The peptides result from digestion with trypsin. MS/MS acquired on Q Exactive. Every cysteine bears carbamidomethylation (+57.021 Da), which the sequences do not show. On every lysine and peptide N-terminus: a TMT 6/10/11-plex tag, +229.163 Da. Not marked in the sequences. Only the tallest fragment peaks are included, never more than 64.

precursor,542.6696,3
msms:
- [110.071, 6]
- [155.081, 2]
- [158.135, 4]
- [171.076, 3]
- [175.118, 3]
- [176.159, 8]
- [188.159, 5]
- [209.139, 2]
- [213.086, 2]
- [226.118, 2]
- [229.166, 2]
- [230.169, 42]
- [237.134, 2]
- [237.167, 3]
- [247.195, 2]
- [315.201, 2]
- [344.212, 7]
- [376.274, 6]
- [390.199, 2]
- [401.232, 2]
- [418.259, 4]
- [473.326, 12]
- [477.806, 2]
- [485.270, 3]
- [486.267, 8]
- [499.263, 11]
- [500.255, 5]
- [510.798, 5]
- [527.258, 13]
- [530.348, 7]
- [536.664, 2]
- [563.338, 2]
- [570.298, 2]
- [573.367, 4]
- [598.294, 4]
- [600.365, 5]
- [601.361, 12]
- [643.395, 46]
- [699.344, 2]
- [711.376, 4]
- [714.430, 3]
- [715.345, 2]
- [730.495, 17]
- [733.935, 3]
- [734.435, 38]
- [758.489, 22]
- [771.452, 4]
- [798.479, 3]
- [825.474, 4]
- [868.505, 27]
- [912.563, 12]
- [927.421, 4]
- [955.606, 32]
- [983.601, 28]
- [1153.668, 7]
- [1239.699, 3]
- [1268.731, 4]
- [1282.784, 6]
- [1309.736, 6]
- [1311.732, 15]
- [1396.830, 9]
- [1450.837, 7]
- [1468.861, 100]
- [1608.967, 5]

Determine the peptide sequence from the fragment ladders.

Neutral mass 1624.987 Da (precursor m/z 542.6696, 3+).

y-ion ladder, read starting at the C-terminus, from H2O plus a proton (19.018):
y1 376.274: +357.256 = K(+229.16)
y2 473.326: +97.052 = P
y3 530.348: +57.022 = G
y4 643.395: +113.047 = P(+15.99)
y5 714.430: +71.035 = A
y6 771.452: +57.022 = G
y7 868.505: +97.053 = P
y9 1282.784: +414.279 = possibly G + K(+229.16) (order not shown)
Beyond the last y ion, up to the whole peptide (MH+): 343.21 = N with the terminal +229.16

b ions: N-terminus first, starting mass one proton (1.007):
b1 344.212: +343.205 = N with the terminal +229.16
b2 401.232: +57.020 = G
b3 758.489: +357.257 = K(+229.16)
b5 912.563: +154.074 = possibly G + P (order not shown)
b6 983.601: +71.038 = A
b? 1153.668: +170.067 = a stretch of undetermined residues
Step from the last b ion to MH+ less water: 454.32 = possibly K(+229.16) + P (order not shown)

matched_peptide = NGKPGAP[+15.9949]GPK; calculated_mass = 1624.987 Da.

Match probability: 0.90
What each peak is: 643.395 is y4, 230.169 is tag ion, 955.606 is a6, 983.601 is b6, 868.505 is y7, 758.489 is b3, 730.495 is a3, 912.563 is b5, 473.326 is y2, 530.348 is y3, 1153.668 is b8, 344.212 is b1, 376.274 is y1, 1282.784 is y9, 771.452 is y6, 237.167 is y2²⁺, 714.430 is y5, 226.118 is PGA internal, 401.232 is b2, 536.664 is prec-H2O³⁺